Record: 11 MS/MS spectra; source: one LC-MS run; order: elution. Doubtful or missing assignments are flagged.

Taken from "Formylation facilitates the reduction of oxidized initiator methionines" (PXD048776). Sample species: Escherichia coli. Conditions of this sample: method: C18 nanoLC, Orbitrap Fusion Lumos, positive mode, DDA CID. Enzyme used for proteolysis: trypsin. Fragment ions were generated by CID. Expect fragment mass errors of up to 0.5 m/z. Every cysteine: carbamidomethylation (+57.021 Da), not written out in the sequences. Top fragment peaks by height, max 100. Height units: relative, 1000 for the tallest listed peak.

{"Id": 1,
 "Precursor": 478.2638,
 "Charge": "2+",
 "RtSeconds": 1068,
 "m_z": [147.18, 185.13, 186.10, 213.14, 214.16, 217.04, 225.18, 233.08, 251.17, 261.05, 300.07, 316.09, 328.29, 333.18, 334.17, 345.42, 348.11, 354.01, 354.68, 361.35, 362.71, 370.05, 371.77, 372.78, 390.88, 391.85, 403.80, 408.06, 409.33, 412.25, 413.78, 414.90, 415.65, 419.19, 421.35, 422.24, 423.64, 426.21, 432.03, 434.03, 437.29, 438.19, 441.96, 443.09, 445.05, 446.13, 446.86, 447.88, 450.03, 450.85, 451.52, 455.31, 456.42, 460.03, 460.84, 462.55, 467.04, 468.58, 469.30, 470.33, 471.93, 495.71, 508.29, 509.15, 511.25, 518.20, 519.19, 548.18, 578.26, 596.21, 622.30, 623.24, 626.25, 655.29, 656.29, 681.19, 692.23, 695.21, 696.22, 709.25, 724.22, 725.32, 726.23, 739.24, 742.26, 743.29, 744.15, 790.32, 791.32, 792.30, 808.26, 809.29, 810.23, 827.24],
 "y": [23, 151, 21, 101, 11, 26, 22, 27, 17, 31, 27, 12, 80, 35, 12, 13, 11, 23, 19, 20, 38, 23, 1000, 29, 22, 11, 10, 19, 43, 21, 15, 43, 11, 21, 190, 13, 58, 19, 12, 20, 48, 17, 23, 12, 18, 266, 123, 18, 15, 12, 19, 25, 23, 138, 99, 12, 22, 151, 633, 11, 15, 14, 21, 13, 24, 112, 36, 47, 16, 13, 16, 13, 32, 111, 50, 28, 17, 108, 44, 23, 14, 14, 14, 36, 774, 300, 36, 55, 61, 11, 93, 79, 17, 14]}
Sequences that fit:
  LVSHAN(deam)SVK [medium]
  LVSHANSVK as its M+1 isotope [very low]
Deamidation and a 13C precursor both add about 1 Da.
Measured neutral mass: 954.513 Da
Fragment matches under the best match: 147.18 y1, 333.18 y3, 743.29 y7, 213.14 b2, 300.07 b3, 437.29 b4, 508.29 b5, 419.19 b4-H2O, 791.32 b8-H2O, 185.13 a2, 469.30 parent-H2O 2+, 438.19 b4 iso1, 744.15 y7 iso1, 792.30 b8-H2O iso1

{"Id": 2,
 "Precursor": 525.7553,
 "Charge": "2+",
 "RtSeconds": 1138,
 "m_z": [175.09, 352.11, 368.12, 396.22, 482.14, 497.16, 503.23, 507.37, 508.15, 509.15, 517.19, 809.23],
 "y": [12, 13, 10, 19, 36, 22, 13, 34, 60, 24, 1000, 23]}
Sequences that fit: no peptide assigned
Measured neutral mass: 1049.496 Da

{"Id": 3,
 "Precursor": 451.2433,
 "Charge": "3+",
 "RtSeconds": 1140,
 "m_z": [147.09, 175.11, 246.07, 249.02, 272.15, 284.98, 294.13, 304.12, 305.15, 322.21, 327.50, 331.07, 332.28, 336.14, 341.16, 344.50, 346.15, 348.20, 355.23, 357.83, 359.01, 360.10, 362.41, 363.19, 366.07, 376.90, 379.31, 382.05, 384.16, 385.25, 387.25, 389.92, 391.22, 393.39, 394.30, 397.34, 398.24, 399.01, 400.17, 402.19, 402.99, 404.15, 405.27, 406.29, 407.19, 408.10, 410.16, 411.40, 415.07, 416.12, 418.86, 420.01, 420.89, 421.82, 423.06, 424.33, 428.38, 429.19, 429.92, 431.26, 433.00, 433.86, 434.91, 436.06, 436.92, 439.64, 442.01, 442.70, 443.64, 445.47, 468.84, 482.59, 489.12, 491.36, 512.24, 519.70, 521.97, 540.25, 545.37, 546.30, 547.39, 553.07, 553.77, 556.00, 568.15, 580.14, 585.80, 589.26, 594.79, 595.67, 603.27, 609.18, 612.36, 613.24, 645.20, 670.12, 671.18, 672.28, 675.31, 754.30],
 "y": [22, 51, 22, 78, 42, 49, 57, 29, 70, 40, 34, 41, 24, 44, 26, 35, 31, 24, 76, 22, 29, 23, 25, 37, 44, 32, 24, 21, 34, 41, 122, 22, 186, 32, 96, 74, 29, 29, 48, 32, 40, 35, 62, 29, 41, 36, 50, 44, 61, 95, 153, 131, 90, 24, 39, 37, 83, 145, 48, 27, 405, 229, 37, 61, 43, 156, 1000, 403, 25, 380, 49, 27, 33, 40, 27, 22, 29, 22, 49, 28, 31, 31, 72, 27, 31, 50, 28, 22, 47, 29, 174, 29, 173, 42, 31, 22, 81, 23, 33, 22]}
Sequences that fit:
  KLEM(diox)HQGHLVK [fairly high]
Precursor mass error: +0.2 ppm; Matched intensity: 17%; Backbone bonds with an ion: 4 of 10; Organism: Escherichia coli; Measured neutral mass: 1350.708 Da; Order taken from the database: L2-H5, Q6-G7, H8-V10
Fragment matches: 147.09 y1, 612.36 y10 2+, 671.18 b5, 429.19 b7 2+, 391.22 b6-H2O 2+, 603.27 b10 2+ or y10-H2O 2+, 445.47 parent-H2O 3+, 672.28 b5 iso1

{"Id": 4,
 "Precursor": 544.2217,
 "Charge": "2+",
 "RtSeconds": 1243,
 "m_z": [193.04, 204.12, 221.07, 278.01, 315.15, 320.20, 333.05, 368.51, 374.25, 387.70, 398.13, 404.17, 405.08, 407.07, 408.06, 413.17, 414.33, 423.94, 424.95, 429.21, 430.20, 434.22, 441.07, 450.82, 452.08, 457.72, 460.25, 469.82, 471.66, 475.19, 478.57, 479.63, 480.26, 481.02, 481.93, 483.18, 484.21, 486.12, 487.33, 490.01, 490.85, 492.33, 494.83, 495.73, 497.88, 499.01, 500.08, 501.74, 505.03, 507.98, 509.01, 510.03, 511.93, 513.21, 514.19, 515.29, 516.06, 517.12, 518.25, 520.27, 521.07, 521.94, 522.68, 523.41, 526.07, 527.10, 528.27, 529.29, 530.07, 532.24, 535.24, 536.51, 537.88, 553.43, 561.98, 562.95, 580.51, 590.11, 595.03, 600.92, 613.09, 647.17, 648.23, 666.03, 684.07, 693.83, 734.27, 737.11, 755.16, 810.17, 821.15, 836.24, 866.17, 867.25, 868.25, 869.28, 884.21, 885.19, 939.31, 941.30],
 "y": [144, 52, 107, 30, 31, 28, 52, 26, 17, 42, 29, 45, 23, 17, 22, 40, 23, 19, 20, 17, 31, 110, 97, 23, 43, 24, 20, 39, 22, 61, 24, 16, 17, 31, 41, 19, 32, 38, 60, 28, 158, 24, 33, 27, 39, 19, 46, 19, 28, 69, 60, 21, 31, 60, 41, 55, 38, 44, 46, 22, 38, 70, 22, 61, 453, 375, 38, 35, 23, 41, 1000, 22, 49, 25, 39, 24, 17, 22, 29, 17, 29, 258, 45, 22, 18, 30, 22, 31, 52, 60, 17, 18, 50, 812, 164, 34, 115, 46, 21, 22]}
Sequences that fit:
  GYGM(diox)GDAAEGK [fairly high]
Precursor mass error: +0.1 ppm; Matched intensity: 50%; Backbone bonds with an ion: 9 of 10; Organism: Escherichia coli; Measured neutral mass: 1086.429 Da; Order taken from the database: G1-Y2
Fragment matches: 204.12 y2, 333.05 y3, 404.17 y4, 475.19 y5, 590.11 y6, 647.17 y7, 810.17 y8, 867.25 y9, 434.22 y9 2+, 221.07 b2, 278.01 b3, 441.07 b4, 613.09 b6, 755.16 b8, 884.21 b9, 941.30 b10, 866.17 b9-H2O, 193.04 a2, 535.24 parent-H2O 2+, 648.23 y7 iso1, 868.25 y9 iso1, 885.19 b9 iso1

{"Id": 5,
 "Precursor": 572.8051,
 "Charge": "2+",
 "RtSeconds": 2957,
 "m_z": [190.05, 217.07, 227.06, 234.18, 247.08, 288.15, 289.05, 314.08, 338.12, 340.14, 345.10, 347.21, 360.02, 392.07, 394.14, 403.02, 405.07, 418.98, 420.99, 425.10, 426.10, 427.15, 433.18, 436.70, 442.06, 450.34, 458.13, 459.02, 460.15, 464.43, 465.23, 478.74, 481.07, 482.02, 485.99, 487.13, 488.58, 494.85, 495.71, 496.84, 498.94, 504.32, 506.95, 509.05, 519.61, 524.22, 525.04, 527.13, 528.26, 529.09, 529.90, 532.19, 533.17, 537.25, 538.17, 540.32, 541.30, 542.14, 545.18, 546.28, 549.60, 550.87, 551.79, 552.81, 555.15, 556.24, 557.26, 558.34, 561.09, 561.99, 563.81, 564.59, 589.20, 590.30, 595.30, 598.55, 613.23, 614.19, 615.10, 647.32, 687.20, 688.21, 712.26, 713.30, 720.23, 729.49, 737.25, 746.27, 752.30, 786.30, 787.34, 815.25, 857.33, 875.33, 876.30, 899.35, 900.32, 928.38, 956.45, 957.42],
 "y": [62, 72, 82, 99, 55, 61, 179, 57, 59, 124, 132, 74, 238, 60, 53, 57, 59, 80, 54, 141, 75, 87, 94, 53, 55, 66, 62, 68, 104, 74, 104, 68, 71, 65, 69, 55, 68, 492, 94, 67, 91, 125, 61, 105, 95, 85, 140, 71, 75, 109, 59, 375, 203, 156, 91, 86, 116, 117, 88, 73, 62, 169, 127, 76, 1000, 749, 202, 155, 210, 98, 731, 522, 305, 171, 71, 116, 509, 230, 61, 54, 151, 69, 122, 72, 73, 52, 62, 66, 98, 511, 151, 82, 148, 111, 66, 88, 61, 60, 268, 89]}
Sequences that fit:
  GVLM(diox)VGPPGTGK [fairly high]
Precursor mass error: -0.1 ppm; Matched intensity: 33%; Backbone bonds with an ion: 5 of 11; Organism: Escherichia coli; Measured neutral mass: 1143.596 Da; Order taken from the database: G1-V2, P7-K12
Fragment matches: 556.24 y6, 613.23 y7, 712.26 y8, 875.33 y9, 494.85 y10 2+, 433.18 b4, 532.19 b5, 589.20 b6, 288.15 y3-NH3, 345.10 y4-NH3, 442.06 y5-NH3, 595.30 y7-H2O, 857.33 y9-H2O, 405.07 a4, 563.81 parent-H2O 2+, 557.26 y6 iso1, 614.19 y7 iso1, 713.30 y8 iso1, 876.30 y9 iso1

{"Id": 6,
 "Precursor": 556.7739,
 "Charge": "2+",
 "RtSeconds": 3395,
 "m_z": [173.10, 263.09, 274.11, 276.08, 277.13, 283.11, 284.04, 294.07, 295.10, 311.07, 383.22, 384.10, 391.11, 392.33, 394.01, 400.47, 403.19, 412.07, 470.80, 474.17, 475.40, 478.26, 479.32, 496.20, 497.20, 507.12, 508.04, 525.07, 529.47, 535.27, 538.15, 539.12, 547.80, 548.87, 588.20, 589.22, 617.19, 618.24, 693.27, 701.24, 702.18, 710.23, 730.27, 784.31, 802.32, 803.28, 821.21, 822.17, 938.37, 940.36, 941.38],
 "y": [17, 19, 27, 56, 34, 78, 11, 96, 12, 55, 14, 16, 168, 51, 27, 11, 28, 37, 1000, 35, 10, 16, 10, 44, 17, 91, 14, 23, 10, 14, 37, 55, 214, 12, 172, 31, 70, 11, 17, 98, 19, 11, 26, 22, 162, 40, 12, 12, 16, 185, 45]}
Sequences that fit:
  M(diox)FTINAEVR [fairly high]
Precursor mass error: +0.0 ppm; Matched intensity: 36%; Backbone bonds with an ion: 7 of 8; Organism: Escherichia coli; Measured neutral mass: 1111.533 Da; Order taken from the database: M1-F2
Fragment matches: 274.11 y2, 403.19 y3, 474.17 y4, 588.20 y5, 701.24 y6, 802.32 y7, 311.07 b2, 412.07 b3, 525.07 b4, 710.23 b6, 938.37 b8, 784.31 y7-H2O, 394.01 b3-H2O, 507.12 b4-H2O, 283.11 a2, 547.80 parent-H2O 2+, 508.04 b4-H2O iso1, 589.22 y5 iso1, 702.18 y6 iso1, 803.28 y7 iso1

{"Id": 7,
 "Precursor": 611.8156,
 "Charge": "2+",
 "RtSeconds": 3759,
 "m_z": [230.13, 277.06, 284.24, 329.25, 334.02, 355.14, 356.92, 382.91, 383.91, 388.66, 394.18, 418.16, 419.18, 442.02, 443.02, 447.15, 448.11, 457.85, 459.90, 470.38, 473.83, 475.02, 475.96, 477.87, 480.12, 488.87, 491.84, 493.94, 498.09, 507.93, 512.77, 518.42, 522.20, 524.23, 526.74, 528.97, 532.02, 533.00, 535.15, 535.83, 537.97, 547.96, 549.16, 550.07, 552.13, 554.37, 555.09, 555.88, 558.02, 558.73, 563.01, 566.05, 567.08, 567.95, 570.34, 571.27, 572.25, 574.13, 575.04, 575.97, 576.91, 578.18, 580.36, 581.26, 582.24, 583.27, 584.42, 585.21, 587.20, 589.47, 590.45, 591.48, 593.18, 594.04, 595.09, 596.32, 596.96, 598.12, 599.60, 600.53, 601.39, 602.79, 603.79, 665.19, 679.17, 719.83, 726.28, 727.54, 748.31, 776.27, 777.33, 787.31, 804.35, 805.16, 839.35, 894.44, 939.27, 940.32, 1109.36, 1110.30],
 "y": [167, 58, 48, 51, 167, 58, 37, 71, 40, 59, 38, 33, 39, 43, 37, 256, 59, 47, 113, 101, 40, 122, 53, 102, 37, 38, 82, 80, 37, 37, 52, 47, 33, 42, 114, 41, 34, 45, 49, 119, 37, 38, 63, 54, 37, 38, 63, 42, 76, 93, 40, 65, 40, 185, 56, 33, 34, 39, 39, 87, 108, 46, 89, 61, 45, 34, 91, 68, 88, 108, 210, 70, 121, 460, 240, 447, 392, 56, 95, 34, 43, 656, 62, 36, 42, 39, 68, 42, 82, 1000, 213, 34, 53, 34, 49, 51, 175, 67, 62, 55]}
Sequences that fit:
  LGIM(diox)PGFGGSVR [fairly high]
Precursor mass error: -0.8 ppm; Matched intensity: 33%; Backbone bonds with an ion: 7 of 11; Organism: Escherichia coli; Measured neutral mass: 1221.617 Da; Order taken from the database: G6-F7, G9-R12
Fragment matches: 418.16 y4, 475.02 y5, 679.17 y7, 776.27 y8, 939.27 y9, 470.38 y9 2+, 526.74 y10 2+, 1109.36 y11, 447.15 b4, 748.31 b7, 787.31 b8-H2O, 419.18 a4, 602.79 parent-H2O 2+, 448.11 b4 iso1, 475.96 y5 iso1, 777.33 y8 iso1, 940.32 y9 iso1, 1110.30 y11 iso1

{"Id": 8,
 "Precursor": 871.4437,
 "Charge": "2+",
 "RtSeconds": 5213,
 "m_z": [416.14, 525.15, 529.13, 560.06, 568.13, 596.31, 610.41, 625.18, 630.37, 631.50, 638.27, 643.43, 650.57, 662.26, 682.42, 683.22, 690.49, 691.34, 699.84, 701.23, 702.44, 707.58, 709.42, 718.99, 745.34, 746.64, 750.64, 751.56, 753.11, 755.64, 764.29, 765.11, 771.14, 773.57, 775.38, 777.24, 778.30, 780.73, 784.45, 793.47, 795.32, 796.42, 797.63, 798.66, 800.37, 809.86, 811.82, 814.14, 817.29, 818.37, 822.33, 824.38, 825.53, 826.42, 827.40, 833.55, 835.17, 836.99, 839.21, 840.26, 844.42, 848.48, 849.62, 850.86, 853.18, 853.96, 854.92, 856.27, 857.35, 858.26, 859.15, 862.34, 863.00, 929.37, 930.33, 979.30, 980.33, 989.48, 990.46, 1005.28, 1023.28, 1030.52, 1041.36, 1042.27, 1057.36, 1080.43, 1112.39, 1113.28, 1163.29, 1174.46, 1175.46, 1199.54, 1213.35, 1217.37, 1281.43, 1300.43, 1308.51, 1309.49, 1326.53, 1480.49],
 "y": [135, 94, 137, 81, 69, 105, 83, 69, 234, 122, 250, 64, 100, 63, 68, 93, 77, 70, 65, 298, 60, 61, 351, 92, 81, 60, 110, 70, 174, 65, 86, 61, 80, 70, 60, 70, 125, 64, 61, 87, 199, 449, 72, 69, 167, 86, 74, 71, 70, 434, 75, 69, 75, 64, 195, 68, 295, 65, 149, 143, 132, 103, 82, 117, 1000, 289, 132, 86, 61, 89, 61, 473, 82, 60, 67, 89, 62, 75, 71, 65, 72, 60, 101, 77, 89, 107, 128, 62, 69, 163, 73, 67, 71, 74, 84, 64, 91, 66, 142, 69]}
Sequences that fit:
  GVM(diox)FTGSTEVATLLQR [fairly high]
Precursor mass error: +0.7 ppm; Matched intensity: 28%; Backbone bonds with an ion: 11 of 15; Organism: Escherichia coli; Measured neutral mass: 1740.873 Da; Order taken from the database: G1-V2, M3-F4, L14-R16
Fragment matches: 416.14 y3, 529.13 y4, 630.37 y5, 701.23 y6, 800.37 y7, 929.37 y8, 1030.52 y9, 1174.46 y11, 638.27 y12 2+, 793.47 y14 2+, 568.13 b5, 625.18 b6, 1041.36 b10, 1112.39 b11, 1213.35 b12, 1326.53 b13, 795.32 b8-H2O, 1023.28 b10-H2O, 1308.51 b13-H2O, 862.34 parent-H2O 2+, 631.50 y5 iso1, 1042.27 b10 iso1, 1113.28 b11 iso1, 1175.46 y11 iso1, 1309.49 b13-H2O iso1

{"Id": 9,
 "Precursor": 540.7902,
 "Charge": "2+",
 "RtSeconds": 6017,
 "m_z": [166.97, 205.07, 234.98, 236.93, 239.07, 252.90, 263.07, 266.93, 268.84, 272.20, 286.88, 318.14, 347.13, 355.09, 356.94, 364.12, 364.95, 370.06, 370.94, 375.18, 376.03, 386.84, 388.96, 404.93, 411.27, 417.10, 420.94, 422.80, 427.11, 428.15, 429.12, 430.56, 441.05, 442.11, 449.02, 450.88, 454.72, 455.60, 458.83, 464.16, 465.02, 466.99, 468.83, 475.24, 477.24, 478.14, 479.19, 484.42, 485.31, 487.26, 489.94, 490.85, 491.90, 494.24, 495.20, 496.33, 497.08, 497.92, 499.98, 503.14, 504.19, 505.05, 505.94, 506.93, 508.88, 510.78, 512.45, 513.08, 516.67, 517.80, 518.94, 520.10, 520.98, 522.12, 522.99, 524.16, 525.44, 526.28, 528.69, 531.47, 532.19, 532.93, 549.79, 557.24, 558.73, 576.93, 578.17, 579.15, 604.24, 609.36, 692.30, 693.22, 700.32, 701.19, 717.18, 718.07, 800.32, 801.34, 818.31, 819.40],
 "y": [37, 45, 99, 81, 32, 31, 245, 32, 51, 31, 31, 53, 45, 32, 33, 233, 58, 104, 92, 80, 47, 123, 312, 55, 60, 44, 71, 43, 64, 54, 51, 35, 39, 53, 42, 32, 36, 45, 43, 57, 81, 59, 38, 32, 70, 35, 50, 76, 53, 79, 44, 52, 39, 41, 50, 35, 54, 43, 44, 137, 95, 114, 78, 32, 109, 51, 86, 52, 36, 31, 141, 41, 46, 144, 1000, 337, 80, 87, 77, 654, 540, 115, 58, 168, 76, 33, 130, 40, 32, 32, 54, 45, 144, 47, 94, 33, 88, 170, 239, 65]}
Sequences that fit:
  GFIANTLTPF [high]
Precursor mass error: +0.6 ppm; Matched intensity: 31%; Backbone bonds with an ion: 7 of 9; Organism: Escherichia coli; Measured neutral mass: 1079.566 Da; Order taken from the database: G1-F2, P9-F10
Fragment matches: 263.07 y2, 364.12 y3, 477.24 y4, 578.17 y5, 692.30 y6, 205.07 b2, 318.14 b3, 388.96 b4, 503.14 b5, 604.24 b6, 717.18 b7, 818.31 b8, 700.32 b7-NH3, 800.32 b8-H2O, 801.34 b8-NH3, 531.47 parent-H2O 2+, 364.95 y3 iso1, 579.15 y5 iso1, 701.19 b7-NH3 iso1, 718.07 b7 iso1, 819.40 b8 iso1

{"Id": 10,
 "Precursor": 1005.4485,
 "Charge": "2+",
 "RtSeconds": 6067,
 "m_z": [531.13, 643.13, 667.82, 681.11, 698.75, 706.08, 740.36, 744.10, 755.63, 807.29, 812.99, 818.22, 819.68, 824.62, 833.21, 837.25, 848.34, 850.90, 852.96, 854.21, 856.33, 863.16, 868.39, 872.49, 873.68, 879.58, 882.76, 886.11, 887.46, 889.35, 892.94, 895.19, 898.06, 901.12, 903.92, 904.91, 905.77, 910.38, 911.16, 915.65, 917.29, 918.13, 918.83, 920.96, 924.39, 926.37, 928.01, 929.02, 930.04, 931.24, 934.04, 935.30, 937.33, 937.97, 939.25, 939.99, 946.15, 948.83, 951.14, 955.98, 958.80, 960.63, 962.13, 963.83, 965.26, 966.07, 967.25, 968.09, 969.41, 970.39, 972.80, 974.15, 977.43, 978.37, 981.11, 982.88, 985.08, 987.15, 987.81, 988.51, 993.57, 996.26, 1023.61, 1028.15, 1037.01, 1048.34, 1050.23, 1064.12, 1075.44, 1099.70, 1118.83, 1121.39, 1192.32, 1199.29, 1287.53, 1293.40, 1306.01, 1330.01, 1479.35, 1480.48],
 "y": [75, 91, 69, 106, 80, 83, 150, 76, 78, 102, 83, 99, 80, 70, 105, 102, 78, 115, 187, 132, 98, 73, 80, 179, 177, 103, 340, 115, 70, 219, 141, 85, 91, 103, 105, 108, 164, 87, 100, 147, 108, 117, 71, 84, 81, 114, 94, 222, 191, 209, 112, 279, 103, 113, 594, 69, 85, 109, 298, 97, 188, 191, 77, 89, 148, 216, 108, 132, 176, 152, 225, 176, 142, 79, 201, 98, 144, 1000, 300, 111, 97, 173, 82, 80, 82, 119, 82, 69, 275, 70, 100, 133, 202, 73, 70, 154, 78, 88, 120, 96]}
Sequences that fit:
  M(ox)NIDTDTQWATWEGVLN [fairly high]
Precursor mass error: -0.6 ppm; Matched intensity: 13%; Backbone bonds with an ion: 7 of 16; Organism: Escherichia coli; Measured neutral mass: 2008.882 Da; Order taken from the database: M1-D6, E13-N17
Fragment matches: 531.13 y5, 818.22 y7, 889.35 y8, 1075.44 y9, 706.08 b6, 807.29 b7, 935.30 b8, 1121.39 b9, 1192.32 b10, 1293.40 b11, 1287.53 y11-NH3, 917.29 b8-H2O

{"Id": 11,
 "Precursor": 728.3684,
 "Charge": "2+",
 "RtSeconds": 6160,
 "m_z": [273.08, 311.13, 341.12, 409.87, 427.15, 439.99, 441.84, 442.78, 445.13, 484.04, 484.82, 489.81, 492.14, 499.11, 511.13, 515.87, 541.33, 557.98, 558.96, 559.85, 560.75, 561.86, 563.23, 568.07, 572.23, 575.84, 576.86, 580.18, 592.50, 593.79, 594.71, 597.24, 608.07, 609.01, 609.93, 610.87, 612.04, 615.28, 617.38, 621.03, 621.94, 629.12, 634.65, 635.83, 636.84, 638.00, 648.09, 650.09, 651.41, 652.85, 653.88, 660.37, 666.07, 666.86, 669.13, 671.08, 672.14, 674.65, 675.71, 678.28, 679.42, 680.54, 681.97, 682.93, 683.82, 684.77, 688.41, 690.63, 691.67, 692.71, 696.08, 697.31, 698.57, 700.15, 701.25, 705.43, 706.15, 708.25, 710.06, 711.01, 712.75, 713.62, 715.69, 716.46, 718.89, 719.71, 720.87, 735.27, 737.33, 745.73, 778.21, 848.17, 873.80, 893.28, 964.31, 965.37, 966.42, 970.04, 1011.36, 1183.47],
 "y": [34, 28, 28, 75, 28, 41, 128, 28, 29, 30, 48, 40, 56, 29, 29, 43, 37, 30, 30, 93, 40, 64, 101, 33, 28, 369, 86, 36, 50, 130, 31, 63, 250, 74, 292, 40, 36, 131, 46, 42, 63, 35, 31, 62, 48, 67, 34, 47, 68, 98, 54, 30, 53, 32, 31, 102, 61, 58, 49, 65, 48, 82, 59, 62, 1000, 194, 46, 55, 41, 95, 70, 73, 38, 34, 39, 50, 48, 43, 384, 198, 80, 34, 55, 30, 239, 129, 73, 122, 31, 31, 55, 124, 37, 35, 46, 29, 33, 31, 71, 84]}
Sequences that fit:
  (+26)-FVTAYLGDAGM(ox)LR [low]
Measured neutral mass: 1454.722 Da
Fragment matches: 492.14 y4, 563.23 y5, 678.28 y6, 735.27 y7, 1011.36 y9, 1183.47 y11, 273.08 b2, 445.13 b4, 608.07 b5, 893.28 b8, 964.31 b9, 427.15 b4-H2O, 580.18 a5, 609.01 b5 iso1, 965.37 b9 iso1